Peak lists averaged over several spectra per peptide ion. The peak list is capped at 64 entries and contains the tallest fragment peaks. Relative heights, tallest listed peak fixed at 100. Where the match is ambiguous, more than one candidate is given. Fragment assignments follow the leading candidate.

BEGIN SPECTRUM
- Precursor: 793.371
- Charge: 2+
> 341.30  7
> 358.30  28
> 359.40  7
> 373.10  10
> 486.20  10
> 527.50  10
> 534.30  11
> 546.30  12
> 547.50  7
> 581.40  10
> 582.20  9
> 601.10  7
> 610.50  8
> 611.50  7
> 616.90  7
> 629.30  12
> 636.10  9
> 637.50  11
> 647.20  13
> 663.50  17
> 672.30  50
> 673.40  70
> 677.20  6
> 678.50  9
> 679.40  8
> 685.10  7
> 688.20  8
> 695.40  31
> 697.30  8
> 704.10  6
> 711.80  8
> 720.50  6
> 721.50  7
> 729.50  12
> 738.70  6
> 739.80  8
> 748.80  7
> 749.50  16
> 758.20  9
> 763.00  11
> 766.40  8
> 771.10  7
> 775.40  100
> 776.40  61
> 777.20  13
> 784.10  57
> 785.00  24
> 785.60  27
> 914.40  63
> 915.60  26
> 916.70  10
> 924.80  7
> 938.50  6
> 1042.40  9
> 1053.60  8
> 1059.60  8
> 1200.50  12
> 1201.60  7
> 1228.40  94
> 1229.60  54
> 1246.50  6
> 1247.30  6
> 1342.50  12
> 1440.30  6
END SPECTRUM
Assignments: [(341.30, "b3+"), (358.30, "y3+"), (359.40, "y3+ 13C"), (601.10, "y5+"), (672.30, "y6+"), (685.10, "b7+"), (784.10, "p-H2O++"), (914.40, "b10+"), (915.60, "b10+ 13C"), (1042.40, "b12+"), (1059.60, "y11+"), (1200.50, "a13+"), (1228.40, "b13+"), (1229.60, "b13+ 13C"), (1342.50, "y14+")]
Ranking: {"SRPGESAGGDAGWPNK": "confident"}
Mods: none | Molecular formula: C66H100N22O24 | Calculated mass: 1584.7281 Da | Explained intensity: 39% | Bonds covered: 8 of 15 | Order not shown by the fragments: S1-R2, G4-E5, S6-A7, G8-D10, P14-K16

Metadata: The origin of the sample is Rattus norvegicus. MS/MS fragmentation: CID. Fragment masses are of low resolution, good to about 0.5 m/z.